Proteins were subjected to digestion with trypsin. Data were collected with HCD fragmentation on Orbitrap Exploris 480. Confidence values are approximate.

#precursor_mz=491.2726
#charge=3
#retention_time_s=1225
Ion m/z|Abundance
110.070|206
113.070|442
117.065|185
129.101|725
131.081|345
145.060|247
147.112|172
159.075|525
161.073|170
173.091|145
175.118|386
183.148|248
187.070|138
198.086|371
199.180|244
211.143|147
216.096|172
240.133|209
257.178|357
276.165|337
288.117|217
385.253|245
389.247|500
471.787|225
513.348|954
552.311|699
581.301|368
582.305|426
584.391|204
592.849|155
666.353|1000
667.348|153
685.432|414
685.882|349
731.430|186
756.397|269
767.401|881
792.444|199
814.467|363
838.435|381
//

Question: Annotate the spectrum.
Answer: y4 at 513.348, y1-H2O at 129.101, b2 at 159.075, y6 at 685.432, y7 at 814.467, y4 2+ at 257.178, y12 2+ at 685.882, a2 at 131.081, y8 2+ at 471.787, b3 at 288.117, y1 at 147.112, y10 2+ at 592.849

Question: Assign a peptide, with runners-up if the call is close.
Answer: TGELEKETAPLRK
Confidence: 0.99
Other candidates: none found
Likely interfering peptide: GSATNYITR, 2+, precursor 491.75. Ions: b2 at 145.060, y1 at 175.118, b3 at 216.096, y2 at 276.165, y3 at 389.247, y4 at 552.311, y5 at 666.353, y6 at 767.401, y7 at 838.435